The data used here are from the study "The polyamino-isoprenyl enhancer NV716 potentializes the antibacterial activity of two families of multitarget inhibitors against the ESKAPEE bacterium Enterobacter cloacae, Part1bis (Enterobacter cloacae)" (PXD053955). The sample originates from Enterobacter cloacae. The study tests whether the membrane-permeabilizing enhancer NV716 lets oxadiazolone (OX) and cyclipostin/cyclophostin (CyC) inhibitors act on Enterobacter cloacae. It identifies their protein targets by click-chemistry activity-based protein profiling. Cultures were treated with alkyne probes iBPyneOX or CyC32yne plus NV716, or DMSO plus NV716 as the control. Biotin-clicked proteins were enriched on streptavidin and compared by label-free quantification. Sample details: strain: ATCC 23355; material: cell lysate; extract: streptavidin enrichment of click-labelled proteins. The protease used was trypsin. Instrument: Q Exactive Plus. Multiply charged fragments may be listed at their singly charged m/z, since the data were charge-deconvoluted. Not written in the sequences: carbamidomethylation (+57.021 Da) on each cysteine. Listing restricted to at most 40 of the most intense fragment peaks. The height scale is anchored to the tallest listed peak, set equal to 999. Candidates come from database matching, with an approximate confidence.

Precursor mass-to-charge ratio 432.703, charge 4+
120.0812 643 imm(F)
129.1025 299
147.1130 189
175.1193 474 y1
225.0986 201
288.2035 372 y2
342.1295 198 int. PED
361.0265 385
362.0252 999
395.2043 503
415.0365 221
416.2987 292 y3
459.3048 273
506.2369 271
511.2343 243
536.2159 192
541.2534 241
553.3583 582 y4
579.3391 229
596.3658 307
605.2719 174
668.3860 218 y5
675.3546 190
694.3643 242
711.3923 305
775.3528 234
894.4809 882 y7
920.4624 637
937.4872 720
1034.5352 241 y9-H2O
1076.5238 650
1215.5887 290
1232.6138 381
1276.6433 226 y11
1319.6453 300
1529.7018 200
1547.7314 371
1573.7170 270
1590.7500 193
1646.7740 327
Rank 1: [Carbamyl]-M[Oxidation]NFSHGTPEDHKLR [low, 55%]; alternatively M[Oxidation]NFSHGTPEDHK[Carbamyl]LR [very low, 30%]
Observed mass: 1726.783 Da